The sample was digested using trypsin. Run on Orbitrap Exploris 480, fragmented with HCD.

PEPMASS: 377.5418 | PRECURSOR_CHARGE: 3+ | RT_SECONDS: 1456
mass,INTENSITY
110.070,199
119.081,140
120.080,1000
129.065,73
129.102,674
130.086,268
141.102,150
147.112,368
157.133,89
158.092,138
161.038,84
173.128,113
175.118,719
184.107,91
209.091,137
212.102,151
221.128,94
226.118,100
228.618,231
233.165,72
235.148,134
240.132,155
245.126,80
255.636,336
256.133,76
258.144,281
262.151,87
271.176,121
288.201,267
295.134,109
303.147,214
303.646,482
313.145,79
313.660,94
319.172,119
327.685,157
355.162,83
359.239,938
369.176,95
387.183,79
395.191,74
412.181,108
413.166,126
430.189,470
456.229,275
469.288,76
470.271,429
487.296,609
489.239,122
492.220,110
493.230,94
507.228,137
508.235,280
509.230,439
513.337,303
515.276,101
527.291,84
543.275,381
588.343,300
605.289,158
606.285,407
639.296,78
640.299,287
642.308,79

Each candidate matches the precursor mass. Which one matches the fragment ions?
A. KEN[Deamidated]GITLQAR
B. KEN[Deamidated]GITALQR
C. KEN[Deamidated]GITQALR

Candidate C.

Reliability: highly likely, 95%
Annotation: y1 = 175.12, y2 = 288.20, y3 = 359.24, y4 = 487.30, y5 = 588.34, b2 = 258.14, b4 = 430.19, b5 = 543.28, y1-NH3 = 158.09, y2-NH3 = 271.18, y4-H2O = 469.29, y4-NH3 = 470.27, b2-H2O = 240.13, b3-H2O = 355.16, b4-H2O = 412.18, b4-NH3 = 413.17, b6-H2O++ = 313.66, a5 = 515.28, N[Deamidated]GIT internal = 387.18